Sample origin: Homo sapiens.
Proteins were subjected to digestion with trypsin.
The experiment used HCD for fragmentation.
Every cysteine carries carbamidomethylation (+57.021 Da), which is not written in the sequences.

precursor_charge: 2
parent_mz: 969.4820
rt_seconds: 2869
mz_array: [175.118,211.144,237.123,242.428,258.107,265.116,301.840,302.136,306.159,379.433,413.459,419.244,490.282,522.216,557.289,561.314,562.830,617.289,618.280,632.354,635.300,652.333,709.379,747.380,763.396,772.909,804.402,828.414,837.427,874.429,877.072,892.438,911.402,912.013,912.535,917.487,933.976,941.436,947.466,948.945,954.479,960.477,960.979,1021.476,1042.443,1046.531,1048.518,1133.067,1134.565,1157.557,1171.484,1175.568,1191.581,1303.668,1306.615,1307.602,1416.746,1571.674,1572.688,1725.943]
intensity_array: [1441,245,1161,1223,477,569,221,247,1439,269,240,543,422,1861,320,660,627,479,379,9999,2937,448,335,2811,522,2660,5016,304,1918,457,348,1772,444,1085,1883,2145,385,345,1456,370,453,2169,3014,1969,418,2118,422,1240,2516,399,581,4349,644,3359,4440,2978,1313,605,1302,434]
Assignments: y1 +R at 175.118, y2 +M at 306.159, y3 +I at 419.244, y4 +A at 490.282, y5 +A at 561.314, y6 +A at 632.354, y7 +D at 747.380, y8 +G at 804.402, y9 +L at 917.487, y10 +E at 1046.531, y11 +E at 1175.568, y12 +K at 1303.668, y12²⁺ at 652.333, y13 +L at 1416.746, y14²⁺ +Q at 772.909, y15²⁺ +E at 837.427, b2 +TY at 265.116, b4 +EQ at 522.216, b5 +L at 635.300, b6 +K at 763.396, b7 +E at 892.438, b8 +E at 1021.476, b9 +L at 1134.565, b10 +G at 1191.581, b11 +D at 1306.615, y11-H2O at 1157.557, y15-H2O²⁺ at 828.414, b5-H2O at 617.289, b5-NH3 at 618.280, b7-H2O at 874.429, a2 at 237.123, precursor-H2O²⁺ at 960.477, precursor-NH3²⁺ at 960.979, internal EQ at 258.107
ID: TYEQLKEELGDAAAIMR - very strong, 99%
Precursor mass error: -3.6 ppm | Matched intensity: 78% | Bond coverage: 15 of 16 | Protein: Advillin (AVIL, O75366) | Residues the ladder does not order: T1-Y2